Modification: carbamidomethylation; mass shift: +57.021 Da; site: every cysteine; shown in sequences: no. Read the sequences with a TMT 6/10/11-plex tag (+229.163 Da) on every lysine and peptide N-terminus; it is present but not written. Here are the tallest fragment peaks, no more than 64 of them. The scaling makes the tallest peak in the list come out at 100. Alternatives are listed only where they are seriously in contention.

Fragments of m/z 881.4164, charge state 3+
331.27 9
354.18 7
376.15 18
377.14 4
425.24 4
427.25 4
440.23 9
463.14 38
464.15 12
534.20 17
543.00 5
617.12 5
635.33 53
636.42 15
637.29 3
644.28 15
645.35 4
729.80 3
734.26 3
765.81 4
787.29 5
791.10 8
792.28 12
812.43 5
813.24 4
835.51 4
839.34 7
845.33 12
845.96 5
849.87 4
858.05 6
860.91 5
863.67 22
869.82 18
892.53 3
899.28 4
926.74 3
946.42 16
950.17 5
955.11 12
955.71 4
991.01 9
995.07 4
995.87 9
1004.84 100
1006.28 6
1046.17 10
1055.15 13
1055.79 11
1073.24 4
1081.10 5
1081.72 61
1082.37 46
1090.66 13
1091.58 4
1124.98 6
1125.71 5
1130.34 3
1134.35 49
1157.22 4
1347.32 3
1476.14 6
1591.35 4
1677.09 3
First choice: TPDTPASCATDEDCTGVTASK
Chance of being right: 99%
Molecular formula: C101[13C]8H178N26[15N]2O43S2
Explained intensity: 67%
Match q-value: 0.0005
Protein: Rho guanine nucleotide exchange factor 26 (Arhgef26, D3YYY8)
Protein positions: 145-165
Marked peaks: [(331.27, "b1"), (376.15, "y1"), (377.14, "y1 M+1"), (463.14, "y2"), (464.15, "y2 M+1"), (534.20, "y3"), (635.33, "y4"), (636.42, "y4 M+1"), (644.28, "b4"), (645.35, "b4 M+1"), (734.26, "y5"), (792.28, "y13++"), (812.43, "b6"), (863.67, "y14-H2O++ or y14-NH3++"), (892.53, "y7"), (899.28, "b7"), (955.11, "b16++"), (991.01, "y17-H2O++"), (995.87, "b17-H2O++ or b17-NH3++"), (1004.84, "b17++"), (1046.17, "b18-H2O++"), (1055.15, "b18++"), (1081.72, "b19-H2O++"), (1090.66, "b19++"), (1124.98, "b20-H2O++"), (1130.34, "b9"), (1134.35, "b20++")]

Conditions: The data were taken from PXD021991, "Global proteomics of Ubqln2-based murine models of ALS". Organisms in this study: Homo sapiens and Mus musculus. The sample: material: hippocampus; tmt channels: Ubqln2 knockout and wild type littermates mixed; method: TMT10-plex SPS-MS3, Orbitrap Fusion; fraction: 6. Proteolysis: trypsin. Fragmentation | CID. Low-resolution MS/MS; allow 0.5 m/z on fragment masses.